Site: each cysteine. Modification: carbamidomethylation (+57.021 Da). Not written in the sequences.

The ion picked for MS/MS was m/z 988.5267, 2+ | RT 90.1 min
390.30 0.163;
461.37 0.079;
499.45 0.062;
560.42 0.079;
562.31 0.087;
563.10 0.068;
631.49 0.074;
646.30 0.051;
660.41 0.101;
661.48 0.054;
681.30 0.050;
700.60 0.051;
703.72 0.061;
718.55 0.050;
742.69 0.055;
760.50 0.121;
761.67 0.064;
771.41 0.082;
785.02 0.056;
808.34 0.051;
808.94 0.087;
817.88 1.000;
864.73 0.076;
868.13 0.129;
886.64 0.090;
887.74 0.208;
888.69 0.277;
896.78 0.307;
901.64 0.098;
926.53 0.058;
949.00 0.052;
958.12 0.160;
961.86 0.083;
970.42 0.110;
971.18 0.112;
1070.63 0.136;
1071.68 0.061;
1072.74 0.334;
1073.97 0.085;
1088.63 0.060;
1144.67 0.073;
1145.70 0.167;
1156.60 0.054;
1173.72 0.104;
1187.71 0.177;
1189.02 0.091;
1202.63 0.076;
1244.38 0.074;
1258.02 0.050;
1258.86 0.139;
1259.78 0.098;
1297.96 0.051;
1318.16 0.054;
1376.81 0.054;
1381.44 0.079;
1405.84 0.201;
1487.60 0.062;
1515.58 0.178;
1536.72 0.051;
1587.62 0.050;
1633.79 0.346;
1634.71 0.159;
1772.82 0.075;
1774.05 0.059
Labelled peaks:
y15++: 817.88
y15+: 1633.79
y10+: 1072.74
y17++: 896.78
y8+: 888.69
y17-H2O++: 887.74
y13+: 1405.84
y11+: 1187.71
y3+: 390.30
y15+ isotope: 1634.71
y12+: 1258.86
b11-H2O+: 1070.63
y16++: 868.13
y7+: 760.50
y12+ isotope: 1259.78
b9-H2O+: 886.64
b8-H2O+: 771.41
y4+: 461.37
y5+: 560.42
y6+: 631.49
y7+ isotope: 761.67
b11-H2O+ isotope: 1071.68
b11+: 1088.63
b7+: 718.55
Top candidate: ALGTPMFADAIKEAVAWGK, confident
Calculated mass: 1975.0237 Da
Bonds covered: 13 of 18
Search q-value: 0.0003
Order not shown by the fragments: A1-L2, P5-M6, A10-I11, W17-K19

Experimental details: Sample details: material: root nodule bacteroids. Enzyme: trypsin. MS instrument: LTQ Orbitrap | fragmentation: CID. Expect fragment mass errors of up to 0.5 m/z.